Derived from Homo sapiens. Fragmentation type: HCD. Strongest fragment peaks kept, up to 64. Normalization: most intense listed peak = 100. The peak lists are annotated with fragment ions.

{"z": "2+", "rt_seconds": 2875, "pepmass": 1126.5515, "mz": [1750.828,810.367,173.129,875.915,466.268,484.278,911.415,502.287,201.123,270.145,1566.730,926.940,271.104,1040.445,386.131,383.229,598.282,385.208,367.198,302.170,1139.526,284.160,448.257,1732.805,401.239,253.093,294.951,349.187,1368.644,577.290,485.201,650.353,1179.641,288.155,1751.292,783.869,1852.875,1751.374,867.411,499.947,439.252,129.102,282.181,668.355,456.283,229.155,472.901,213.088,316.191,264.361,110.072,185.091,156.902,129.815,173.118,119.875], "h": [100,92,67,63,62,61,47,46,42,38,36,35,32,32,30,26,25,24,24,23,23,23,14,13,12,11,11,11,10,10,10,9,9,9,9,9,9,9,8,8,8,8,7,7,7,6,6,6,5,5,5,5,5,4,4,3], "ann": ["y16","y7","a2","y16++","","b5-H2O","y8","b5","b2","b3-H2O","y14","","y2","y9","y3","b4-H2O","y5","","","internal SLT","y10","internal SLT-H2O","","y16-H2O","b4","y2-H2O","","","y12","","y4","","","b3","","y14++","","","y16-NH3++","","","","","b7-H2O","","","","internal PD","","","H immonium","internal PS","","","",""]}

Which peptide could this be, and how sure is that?
TVSLTPSPTTQVETPDLVDHD
Confidence in the match: firm

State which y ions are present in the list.
y2, y3, y4, y5, y7, y8, y9, y10, y12, y14 and y16.